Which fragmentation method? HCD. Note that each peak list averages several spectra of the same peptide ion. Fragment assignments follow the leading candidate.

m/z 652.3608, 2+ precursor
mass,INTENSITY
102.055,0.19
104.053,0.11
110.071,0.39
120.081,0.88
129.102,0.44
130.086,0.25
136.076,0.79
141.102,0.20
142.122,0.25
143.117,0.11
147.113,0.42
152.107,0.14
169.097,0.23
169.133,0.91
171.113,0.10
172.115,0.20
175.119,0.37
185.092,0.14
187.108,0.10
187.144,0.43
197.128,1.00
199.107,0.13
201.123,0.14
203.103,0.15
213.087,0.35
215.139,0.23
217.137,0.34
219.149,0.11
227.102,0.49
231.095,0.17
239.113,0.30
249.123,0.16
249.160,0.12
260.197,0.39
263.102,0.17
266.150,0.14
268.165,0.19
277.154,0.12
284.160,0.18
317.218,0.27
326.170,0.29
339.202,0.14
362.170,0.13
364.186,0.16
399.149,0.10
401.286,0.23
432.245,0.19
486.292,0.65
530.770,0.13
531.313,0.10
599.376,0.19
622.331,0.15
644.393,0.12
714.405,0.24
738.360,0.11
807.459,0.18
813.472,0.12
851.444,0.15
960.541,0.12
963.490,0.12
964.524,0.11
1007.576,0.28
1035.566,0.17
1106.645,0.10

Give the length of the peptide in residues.
11 amino acid residues.

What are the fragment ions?
b2-18 at 197.128, immonium F at 120.081, y4 at 486.292, y1-18 at 129.102, a2 at 187.144, y1 at 147.113, y2 at 260.197, b3-18 at 326.170, y1-17 at 130.086, y6 at 714.405, b2 at 215.139, immonium E at 102.055, y5 at 599.376, internal FVD at 362.170, y8 at 960.541, y7 at 813.472

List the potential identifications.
{"LTEFVDLPELK": "99%"}

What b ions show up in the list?
b2.

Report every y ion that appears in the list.
y1, y2, y4, y5, y6, y7 and y8.

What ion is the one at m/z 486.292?
m/z 486.292 is y4: the last 4 residues (PELK), charge 1+.